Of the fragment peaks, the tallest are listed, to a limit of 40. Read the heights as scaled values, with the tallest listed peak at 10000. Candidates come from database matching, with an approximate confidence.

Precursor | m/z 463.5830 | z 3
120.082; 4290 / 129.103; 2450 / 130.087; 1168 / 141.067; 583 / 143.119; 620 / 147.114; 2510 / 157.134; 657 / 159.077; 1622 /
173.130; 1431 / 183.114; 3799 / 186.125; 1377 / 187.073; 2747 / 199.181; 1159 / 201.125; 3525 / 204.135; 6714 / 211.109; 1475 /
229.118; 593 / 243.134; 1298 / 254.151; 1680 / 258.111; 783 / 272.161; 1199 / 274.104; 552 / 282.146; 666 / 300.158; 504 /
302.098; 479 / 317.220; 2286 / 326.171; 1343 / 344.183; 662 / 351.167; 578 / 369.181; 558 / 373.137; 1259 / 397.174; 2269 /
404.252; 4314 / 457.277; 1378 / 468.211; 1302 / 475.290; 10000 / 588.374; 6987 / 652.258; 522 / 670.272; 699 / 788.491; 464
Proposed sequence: EVADADSLIASLGK, 99%
Modifications: none; Chemical formula: C59H101N15O23; Precursor mass error: +5.5 ppm; Intensity explained: 76%; Bond coverage: 9 of 13; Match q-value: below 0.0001; Measured neutral mass: 1387.727 Da; Order taken from the database: E1-V2, D4-D6, S7-L8
Fragment matches: 147.114 = y(1), 204.135 = y(2), 317.220 = y(3), 404.252 = y(4), 475.290 = y(5), 588.374 = y(6), 788.491 = y(8), 229.118 = b(2), 300.158 = b(3), 129.103 = y(1)-H2O, 130.087 = y(1)-NH3, 186.125 = y(2)-H2O, 457.277 = y(5)-H2O, 211.109 = b(2)-H2O, 282.146 = b(3)-H2O, 397.174 = b(4)-H2O, 468.211 = b(5)-H2O, 670.272 = b(7)-H2O, 201.125 = a(2), 272.161 = a(3), 141.067 = internal AS-H2O, 159.077 = internal AS, 187.073 = internal AD, 258.111 = internal ADA, 274.104 = internal ADS, 302.098 = internal DAD, 373.137 = internal ADAD

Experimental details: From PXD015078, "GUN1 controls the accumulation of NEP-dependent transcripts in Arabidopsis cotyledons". Origin (species): Arabidopsis thaliana. Conditions of this sample: strain: Col-0; genotype: wild type; material: seedlings (cotyledons); treatment: lincomycin; time: 6 days after sowing; extract: soluble protein fraction. Protein digestion was performed with trypsin. Recorded on Q Exactive.